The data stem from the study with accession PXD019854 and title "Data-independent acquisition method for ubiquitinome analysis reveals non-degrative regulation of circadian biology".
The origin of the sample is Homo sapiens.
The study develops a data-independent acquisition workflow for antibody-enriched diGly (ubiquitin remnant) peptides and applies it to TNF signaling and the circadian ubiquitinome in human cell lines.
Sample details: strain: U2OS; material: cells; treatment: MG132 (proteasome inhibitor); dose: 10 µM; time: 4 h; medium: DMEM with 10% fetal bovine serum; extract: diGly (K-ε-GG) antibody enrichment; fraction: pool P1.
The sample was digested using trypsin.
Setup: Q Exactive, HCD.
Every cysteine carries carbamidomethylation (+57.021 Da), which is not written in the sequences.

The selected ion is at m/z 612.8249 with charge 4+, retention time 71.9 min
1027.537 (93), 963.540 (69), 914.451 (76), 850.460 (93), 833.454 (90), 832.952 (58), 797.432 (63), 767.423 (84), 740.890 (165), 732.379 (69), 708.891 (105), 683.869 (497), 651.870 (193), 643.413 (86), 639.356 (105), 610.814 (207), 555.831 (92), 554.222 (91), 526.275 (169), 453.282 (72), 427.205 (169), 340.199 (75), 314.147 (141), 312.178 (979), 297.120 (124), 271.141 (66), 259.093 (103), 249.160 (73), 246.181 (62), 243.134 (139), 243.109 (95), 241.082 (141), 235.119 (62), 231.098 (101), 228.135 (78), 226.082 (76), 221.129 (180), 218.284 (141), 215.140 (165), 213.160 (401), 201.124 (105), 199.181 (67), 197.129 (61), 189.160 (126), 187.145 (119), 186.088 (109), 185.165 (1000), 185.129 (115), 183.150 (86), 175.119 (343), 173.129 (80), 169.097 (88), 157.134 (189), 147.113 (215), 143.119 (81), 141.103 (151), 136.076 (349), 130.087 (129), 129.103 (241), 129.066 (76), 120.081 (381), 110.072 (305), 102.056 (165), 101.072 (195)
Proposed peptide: VLEEANQAINPK[GG]LM[Oxidation]QLVDHR (99%)
Modified residues: a diglycine remnant of ubiquitin on K12 and oxidation on M14
Elemental formula: C104H174N32O34S
Precursor error: +4.7 ppm
Bond coverage: 13 of 19
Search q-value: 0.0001
Precursor neutral mass: 2447.270 Da
Order taken from the database: V1-L2, E3-Q7, P11-K12
What each peak is:
101.07	imm(Q)
102.06	imm(E)
110.07	imm(H)
157.13	AI-CO internal
175.12	y1
185.13	AI internal
185.17	a2
186.09	AN internal
213.16	b2
215.14	LE-CO internal
228.14	IN internal
231.10	EE-CO internal
241.08	EE-H2O internal
243.11	NQ internal
243.13	LE internal
259.09	EE internal
312.18	y2
314.15	ANQ internal
340.20	PK[GG] internal
427.21	y3
453.28	PK[GG]L internal
526.28	y4
639.36	y5
651.87	y10-CH4SO^2
683.87	y10^2
708.89	y11-CH4SO^2
732.38	y11-NH3^2
740.89	y11^2
767.42	y6
797.43	y12^2
832.95	y13^2
833.45	y13^2 iso1
850.46	y7-CH4SO
914.45	y7
963.54	y8-CH4SO
1027.54	y8